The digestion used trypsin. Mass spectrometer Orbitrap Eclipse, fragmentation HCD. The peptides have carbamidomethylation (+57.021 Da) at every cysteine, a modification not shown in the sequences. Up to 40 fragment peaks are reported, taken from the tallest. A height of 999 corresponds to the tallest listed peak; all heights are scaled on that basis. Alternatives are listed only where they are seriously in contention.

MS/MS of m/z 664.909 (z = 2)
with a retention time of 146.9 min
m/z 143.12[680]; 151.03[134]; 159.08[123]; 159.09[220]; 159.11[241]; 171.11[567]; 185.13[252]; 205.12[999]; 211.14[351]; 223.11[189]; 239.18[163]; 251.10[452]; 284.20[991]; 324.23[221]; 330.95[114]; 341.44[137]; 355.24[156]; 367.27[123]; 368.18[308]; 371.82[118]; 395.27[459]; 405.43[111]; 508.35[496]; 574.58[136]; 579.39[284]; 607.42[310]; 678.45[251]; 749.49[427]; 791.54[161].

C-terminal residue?
Valine, written V.

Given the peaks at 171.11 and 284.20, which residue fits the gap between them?
A residue mass of 113.08, that of leucine or isoleucine (L/I), matches the observed gap of 113.09.

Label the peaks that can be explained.
205.12 y2
368.18 y3
171.11 b2
284.20 b3
355.24 b4
678.45 b7
749.49 b8
143.12 a2
185.13 internal LA
211.14 internal PL
251.10 internal YS
324.23 internal PLI
395.27 internal LAPL
508.35 internal PLIAL
607.42 internal PLIALV

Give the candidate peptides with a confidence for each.
* AVLAPLIALVYSV, confident, 99%

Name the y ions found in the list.
y2 and y3.

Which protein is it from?
Thioredoxin-related transmembrane protein 2 (Tmx2, G3HRH4), residues 2 to 14.

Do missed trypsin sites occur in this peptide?
Zero missed sites.

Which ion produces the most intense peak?
m/z 205.12: y2, the last 2 residues (SV), charge 1+.